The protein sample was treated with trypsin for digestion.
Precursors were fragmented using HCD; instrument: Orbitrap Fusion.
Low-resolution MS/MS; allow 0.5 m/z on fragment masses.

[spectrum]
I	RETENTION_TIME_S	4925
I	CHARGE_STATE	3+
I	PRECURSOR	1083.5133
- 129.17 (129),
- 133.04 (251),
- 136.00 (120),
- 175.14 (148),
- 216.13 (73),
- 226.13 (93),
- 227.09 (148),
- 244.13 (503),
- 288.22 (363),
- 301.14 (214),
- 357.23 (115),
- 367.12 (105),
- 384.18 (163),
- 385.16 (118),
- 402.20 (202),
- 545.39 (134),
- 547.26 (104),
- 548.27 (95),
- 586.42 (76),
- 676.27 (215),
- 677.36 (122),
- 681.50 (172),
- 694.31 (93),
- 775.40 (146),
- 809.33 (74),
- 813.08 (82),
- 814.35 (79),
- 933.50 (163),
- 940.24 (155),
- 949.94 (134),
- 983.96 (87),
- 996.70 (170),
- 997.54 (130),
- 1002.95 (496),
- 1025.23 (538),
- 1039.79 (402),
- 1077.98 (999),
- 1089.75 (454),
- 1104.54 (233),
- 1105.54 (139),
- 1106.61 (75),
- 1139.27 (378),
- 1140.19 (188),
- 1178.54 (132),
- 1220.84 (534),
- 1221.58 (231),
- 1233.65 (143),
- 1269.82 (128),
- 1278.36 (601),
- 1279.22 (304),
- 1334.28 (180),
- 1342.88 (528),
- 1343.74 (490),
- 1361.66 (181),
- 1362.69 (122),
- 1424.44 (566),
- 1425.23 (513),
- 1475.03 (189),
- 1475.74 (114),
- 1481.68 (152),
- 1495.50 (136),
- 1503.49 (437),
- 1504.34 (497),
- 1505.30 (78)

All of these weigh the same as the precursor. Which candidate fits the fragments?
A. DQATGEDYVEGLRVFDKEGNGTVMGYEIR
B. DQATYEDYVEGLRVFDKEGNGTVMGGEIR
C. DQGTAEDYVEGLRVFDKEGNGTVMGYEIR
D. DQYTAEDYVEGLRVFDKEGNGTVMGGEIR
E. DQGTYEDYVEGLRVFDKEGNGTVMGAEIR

Pick E, DQGTYEDYVEGLRVFDKEGNGTVMGAEIR.

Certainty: secure, 99%
What each peak is: 175.14 y1, 288.22 y2, 545.39 y5, 775.40 y7, 933.50 y9, 1104.54 y11, 1233.65 y12, 1361.66 y13, 681.50 y13^2, 940.24 y17^2, 996.70 y18^2, 1025.23 y19^2, 1089.75 y20^2, 1139.27 y21^2, 1220.84 y22^2, 814.35 y22^3, 1278.36 y23^2, 1342.88 y24^2, 1424.44 y25^2, 949.94 y25^3, 1475.03 y26^2, 1503.49 y27^2, 1002.95 y27^3, 244.13 b2, 301.14 b3, 402.20 b4, 694.31 b6, 809.33 b7, 226.13 b2-H2O, 227.09 b2-NH3, 384.18 b4-H2O, 547.26 b5-H2O, 216.13 a2, 676.27 y6 or b6-H2O, 136.00 Y immonium, 1105.54 y11 iso1, 1362.69 y13 iso1